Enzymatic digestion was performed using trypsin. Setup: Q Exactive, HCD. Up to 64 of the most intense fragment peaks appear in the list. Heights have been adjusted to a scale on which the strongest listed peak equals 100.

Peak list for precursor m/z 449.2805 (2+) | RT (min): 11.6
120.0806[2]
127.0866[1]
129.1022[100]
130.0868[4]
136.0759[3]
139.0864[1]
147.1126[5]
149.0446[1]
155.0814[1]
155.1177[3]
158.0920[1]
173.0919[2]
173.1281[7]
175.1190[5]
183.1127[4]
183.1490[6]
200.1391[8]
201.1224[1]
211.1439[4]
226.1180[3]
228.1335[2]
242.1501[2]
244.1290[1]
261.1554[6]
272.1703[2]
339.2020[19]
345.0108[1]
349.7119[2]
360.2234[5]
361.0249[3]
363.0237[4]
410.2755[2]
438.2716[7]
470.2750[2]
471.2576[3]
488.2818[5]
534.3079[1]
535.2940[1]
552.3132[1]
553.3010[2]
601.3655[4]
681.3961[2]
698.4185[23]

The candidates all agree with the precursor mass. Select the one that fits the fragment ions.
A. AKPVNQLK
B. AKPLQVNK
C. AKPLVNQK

Pick B, AKPLQVNK.

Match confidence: very strong, 99%
Annotation:
y1-H2O	129.1022
y1-NH3	130.0868
y1	147.1126
b2-NH3	183.1127
b2	200.1391
y2-NH3	244.1290
y2	261.1554
int PLQ	339.2020
y6++	349.7119
y3	360.2234
b4	410.2755
int PLQV	438.2716
y4-H2O	470.2750
y4-NH3	471.2576
y4	488.2818
int PLQVN	552.3132
y5	601.3655
y6-NH3	681.3961
y6	698.4185